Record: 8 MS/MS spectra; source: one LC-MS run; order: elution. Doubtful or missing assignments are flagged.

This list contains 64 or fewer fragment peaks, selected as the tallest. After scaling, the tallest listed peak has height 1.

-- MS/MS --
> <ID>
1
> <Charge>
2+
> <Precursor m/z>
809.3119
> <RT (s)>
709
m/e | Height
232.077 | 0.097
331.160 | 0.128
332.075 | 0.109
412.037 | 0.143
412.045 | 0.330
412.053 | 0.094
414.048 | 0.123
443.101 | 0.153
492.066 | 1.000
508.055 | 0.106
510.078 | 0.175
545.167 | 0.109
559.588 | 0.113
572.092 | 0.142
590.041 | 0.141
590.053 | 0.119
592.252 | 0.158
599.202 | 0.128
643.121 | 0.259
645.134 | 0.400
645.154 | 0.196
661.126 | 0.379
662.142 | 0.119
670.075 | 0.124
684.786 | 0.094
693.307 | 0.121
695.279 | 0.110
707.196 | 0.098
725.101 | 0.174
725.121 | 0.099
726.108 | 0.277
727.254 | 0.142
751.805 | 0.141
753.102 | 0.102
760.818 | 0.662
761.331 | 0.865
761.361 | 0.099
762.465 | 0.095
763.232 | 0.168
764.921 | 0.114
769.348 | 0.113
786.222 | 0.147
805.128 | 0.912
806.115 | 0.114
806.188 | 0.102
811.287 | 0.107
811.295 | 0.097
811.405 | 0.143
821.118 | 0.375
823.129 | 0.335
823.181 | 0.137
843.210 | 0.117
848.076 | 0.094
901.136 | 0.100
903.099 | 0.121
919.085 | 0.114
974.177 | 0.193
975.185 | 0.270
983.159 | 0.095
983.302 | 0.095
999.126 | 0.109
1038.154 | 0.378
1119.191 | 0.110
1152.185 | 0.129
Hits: unidentified

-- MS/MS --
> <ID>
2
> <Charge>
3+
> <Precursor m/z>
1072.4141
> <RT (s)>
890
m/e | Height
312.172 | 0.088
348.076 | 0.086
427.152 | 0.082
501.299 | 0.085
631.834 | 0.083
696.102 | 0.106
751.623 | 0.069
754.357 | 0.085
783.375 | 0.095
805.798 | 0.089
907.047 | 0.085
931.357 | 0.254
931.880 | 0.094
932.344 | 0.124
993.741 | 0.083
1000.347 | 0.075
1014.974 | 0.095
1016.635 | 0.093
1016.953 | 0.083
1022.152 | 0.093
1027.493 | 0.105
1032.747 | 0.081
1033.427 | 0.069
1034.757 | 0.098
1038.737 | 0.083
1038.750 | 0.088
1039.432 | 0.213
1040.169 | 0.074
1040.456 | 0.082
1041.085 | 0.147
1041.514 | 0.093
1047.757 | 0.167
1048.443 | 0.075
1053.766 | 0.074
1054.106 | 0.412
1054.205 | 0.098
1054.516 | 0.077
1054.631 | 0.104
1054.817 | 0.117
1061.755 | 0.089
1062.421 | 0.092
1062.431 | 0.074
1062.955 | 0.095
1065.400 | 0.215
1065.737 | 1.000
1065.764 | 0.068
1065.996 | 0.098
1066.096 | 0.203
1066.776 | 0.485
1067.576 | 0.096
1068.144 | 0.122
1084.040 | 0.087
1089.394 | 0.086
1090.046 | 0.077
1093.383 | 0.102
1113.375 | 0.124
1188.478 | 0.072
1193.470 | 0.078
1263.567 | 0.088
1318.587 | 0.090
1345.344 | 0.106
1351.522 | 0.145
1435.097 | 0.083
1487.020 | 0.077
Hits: unidentified

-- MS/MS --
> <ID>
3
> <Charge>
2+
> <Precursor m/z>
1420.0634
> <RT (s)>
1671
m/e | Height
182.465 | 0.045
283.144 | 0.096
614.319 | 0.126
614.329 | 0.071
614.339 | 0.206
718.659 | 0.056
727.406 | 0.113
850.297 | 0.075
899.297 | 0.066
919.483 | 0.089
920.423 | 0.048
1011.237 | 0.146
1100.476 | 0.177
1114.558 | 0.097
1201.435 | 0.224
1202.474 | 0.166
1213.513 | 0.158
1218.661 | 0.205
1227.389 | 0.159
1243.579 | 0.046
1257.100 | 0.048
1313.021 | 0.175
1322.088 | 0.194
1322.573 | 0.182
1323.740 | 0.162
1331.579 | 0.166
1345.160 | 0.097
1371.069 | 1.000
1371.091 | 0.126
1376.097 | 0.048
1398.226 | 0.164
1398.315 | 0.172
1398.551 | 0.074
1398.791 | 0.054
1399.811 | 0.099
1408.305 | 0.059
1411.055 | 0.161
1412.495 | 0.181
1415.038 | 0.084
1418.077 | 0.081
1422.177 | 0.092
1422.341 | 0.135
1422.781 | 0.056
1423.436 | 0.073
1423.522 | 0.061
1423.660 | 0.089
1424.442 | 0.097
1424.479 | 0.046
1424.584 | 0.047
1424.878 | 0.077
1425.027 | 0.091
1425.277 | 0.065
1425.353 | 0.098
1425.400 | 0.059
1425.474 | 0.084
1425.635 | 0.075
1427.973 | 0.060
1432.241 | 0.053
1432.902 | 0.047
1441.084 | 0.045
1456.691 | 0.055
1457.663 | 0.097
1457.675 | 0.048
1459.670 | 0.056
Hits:
  S[Phospho]QTTTERDSDT[Phospho]DVEEEELPVENR (confidence 0.65)
  S[Phospho]QTTTERDS[Phospho]DTDVEEEELPVENR (confidence 0.10)
  other (confidence 0.25)
Same sequence; the site is what is uncertain.
Fragment assignments (best match): {"y5": 614.329, "y6": 727.406, "y10": 1243.579, "y12": 1457.675, "b10": 1201.435, "y20-NH3 2+": 1213.513, "b20-H2O 2+": 1202.474, "parent-H3PO4 2+": 1371.069, "parent-H2O 2+": 1411.055}

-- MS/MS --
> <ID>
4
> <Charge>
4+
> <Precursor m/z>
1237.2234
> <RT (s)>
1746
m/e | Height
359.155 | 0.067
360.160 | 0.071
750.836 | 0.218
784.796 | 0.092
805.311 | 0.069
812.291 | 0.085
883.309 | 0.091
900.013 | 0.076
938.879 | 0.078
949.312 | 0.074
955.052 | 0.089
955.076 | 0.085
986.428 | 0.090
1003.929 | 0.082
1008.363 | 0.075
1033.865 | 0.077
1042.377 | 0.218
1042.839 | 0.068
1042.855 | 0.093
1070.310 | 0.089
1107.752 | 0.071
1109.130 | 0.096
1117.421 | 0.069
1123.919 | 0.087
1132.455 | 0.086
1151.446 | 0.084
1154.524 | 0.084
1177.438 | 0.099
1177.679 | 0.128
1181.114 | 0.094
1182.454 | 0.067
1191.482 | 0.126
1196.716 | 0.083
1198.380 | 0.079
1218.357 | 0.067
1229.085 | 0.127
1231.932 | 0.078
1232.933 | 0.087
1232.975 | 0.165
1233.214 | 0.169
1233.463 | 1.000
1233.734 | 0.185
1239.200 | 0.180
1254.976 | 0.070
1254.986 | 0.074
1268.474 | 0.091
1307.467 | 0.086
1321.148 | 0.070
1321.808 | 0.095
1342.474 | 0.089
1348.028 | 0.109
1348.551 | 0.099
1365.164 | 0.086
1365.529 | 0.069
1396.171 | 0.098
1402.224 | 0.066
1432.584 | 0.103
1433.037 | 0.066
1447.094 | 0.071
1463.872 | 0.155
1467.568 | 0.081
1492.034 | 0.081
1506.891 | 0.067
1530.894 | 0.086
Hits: unassigned

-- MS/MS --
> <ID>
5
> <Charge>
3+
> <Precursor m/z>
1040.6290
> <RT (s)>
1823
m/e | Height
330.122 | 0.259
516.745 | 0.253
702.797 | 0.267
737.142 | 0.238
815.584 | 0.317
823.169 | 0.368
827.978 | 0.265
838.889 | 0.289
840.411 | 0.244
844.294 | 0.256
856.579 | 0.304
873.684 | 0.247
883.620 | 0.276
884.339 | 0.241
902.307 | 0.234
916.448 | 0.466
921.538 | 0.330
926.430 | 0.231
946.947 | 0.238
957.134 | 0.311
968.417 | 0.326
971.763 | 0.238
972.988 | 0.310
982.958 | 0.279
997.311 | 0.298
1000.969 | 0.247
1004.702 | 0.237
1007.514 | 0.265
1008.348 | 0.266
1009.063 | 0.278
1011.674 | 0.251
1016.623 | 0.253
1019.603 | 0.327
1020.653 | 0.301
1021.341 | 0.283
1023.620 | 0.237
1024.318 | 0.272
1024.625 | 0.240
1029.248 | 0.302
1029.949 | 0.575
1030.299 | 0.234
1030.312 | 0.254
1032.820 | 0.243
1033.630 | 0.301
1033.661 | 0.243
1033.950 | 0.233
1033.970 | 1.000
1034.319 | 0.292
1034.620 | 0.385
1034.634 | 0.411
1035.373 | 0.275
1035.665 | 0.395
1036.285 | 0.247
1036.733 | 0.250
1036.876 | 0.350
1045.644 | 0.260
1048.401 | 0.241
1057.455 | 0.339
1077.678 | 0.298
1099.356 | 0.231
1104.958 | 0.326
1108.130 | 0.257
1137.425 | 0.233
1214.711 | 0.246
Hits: no peptide assigned

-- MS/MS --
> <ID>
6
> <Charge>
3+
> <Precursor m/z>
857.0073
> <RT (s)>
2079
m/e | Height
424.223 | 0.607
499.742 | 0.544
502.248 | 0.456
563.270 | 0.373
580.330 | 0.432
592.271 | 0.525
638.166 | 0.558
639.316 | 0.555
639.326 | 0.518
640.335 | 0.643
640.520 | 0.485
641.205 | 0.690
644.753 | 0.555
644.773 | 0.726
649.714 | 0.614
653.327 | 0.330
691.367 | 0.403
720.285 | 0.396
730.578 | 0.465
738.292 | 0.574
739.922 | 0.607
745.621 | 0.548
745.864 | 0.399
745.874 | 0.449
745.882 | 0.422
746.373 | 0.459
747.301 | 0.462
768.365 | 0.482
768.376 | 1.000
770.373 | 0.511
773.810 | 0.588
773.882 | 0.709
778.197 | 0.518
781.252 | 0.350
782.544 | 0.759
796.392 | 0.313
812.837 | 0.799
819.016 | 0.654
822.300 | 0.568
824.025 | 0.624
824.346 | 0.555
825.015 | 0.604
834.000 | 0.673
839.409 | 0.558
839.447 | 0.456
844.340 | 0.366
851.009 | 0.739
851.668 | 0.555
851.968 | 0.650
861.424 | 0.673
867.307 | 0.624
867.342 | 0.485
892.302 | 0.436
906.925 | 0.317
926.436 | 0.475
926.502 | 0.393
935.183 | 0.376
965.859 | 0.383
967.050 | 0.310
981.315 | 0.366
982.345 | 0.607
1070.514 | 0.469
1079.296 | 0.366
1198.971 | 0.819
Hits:
  TATC[Carbamidomethyl]HS[Phospho]S[Phospho]SSPPIDAASAEPYGFR (confidence 0.25)
  TATC[Carbamidomethyl]HS[Phospho]SSS[Phospho]PPIDAASAEPYGFR (confidence 0.15)
  TATC[Carbamidomethyl]HSS[Phospho]SS[Phospho]PPIDAASAEPYGFR (confidence 0.10)
  TAT[Phospho]C[Carbamidomethyl]HS[Phospho]SSSPPIDAASAEPYGFR (confidence 0.05)
  other (confidence 0.45)
Same sequence; the site is what is uncertain.
Fragment assignments (best match): {"y5": 639.326, "y6": 768.365, "y7": 839.409, "y8": 926.436, "y11 2+": 592.271, "y14 2+": 745.864, "y21 2+": 1198.971, "b9": 1079.296, "b15 2+": 822.300, "b18 2+": 965.859, "b9-H3PO4": 981.315, "b12-H3PO4 2+": 644.753, "parent-H3PO4 3+": 824.346, "parent-H2O 3+": 851.009}

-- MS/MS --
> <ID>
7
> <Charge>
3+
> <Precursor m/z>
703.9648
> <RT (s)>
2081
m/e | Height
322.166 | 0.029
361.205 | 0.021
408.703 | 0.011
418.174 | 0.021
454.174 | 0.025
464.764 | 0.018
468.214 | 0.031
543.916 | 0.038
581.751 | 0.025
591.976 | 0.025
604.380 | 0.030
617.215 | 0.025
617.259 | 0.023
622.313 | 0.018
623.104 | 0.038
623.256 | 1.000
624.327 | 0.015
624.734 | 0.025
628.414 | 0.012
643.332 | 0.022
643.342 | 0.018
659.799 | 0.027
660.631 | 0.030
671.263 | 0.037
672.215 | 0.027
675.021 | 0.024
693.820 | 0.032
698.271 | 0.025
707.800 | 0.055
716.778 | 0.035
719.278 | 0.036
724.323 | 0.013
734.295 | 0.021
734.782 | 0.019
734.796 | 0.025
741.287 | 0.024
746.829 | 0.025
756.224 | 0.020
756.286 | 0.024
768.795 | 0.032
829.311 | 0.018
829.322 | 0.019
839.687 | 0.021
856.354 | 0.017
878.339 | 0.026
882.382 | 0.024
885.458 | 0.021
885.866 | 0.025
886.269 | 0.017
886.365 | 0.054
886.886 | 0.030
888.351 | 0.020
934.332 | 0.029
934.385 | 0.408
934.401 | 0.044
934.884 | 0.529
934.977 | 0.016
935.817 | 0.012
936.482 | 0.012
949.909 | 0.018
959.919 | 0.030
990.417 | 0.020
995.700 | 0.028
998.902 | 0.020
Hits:
  LEPLY[Phospho]NRY[Phospho]EEPNAWR (confidence 0.99)
Modifications: phosphorylation on Y5 and phosphorylation on Y8
Backbone bonds with an ion: 7 of 14
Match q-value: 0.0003
Fragment assignments: {"y2": 361.205, "y5": 643.332, "y5 2+": 322.166, "y10 2+": 707.800, "y11 2+": 829.311, "y12 2+": 885.866, "y13 2+": 934.385, "y13 3+": 623.256, "y14 2+": 998.902, "b10 2+": 734.295, "b10 2+ 13C": 734.796, "y13 2+ 13C": 934.884}

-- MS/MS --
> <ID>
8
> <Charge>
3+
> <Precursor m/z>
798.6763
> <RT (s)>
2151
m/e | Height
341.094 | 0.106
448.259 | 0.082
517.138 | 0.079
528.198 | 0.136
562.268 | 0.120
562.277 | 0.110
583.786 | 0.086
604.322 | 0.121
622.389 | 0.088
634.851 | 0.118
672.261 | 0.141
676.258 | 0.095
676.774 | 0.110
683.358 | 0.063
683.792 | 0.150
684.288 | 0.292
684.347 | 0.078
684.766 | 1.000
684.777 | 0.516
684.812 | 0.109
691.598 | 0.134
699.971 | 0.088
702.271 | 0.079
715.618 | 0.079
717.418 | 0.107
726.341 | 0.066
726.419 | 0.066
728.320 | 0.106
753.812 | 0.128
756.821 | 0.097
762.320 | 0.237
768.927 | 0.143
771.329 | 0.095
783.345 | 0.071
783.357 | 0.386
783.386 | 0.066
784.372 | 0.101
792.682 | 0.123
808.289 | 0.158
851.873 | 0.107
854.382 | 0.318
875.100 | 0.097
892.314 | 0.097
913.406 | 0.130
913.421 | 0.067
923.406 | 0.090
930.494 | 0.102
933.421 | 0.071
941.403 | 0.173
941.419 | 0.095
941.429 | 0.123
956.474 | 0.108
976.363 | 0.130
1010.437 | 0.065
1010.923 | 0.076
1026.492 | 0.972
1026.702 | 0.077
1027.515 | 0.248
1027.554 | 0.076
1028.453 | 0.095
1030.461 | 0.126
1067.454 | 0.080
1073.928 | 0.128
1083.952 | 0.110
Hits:
  IDFVAHDDIPY[Phospho]SSAGSDDVYK (confidence 0.90)
Modifications: phosphorylation on Y11
Backbone bonds with an ion: 9 of 20
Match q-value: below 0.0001
Fragment assignments: {"y6": 726.341, "y7": 783.357, "y8": 854.382, "y9": 941.419, "y10": 1028.453, "y12 2+": 684.766, "b6": 683.358, "b8": 913.406, "b9": 1026.492, "b10 2+": 562.277, "b11 2+": 683.792, "y9-H2O": 923.406, "y10-H2O": 1010.437, "y12-NH3 2+": 676.258, "parent-H2O 3+": 792.682}

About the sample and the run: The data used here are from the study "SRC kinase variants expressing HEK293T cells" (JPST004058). Sample origin: Homo sapiens. The sample: strain: HEK293T; material: cell lysate; extract: TiO2 phosphopeptide enrichment. Enzymatic digestion was performed using trypsin.